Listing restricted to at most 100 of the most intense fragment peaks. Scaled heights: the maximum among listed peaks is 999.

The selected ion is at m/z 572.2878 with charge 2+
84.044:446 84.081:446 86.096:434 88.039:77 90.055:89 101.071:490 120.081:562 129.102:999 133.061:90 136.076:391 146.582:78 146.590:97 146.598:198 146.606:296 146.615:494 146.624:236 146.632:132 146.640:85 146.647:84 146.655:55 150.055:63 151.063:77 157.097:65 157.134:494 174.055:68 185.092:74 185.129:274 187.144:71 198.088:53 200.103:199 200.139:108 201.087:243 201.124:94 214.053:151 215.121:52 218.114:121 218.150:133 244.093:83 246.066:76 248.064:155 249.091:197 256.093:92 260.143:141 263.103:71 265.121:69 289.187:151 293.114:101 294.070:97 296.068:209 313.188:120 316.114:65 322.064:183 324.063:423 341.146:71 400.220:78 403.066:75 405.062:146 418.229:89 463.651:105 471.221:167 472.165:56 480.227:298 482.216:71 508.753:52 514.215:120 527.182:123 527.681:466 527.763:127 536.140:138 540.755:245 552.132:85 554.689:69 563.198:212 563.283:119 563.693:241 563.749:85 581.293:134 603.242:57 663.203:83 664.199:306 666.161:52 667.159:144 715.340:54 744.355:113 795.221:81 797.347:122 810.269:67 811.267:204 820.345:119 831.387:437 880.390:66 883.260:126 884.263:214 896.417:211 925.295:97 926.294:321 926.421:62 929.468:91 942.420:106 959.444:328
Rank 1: ALQSYYEAKA 0.99
Modifications: none
Calculated mass: 1142.5608 Da
Matched intensity: 33%
Measured neutral mass: 1142.561 Da
Marked peaks:
  84.044 E-H2O immonium
  84.081 K-NH3 immonium
  86.096 L/I immonium
  90.055 y1
  101.071 Q immonium
  136.076 Y immonium
  157.134 a2
  185.129 b2
  200.139 y2-H2O
  201.124 y2-NH3
  218.150 y2
  289.187 y3
  313.188 b3
  400.220 b4
  418.229 y4
  471.221 y8-H2O^2+
  480.227 y8^2+
  527.763 b9^2+
  563.283 b5
  581.293 y5
  744.355 y6
  831.387 y7
  926.421 b8
  942.420 y8-NH3
  959.444 y8

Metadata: Biological source: Homo sapiens. Conditions of this sample: run type: fraction series; strain: SK-N-MC expressing HLA-A*02:01; material: cells; health: Ewing sarcoma; treatment: interferon gamma; dose: 100 IU/mL; time: 24 h; extract: HLA class I peptides (bb7.2 immunoprecipitation); fraction: 3. Enzyme field: none; sample not digested. Instrument: Orbitrap Fusion; fragmentation: HCD.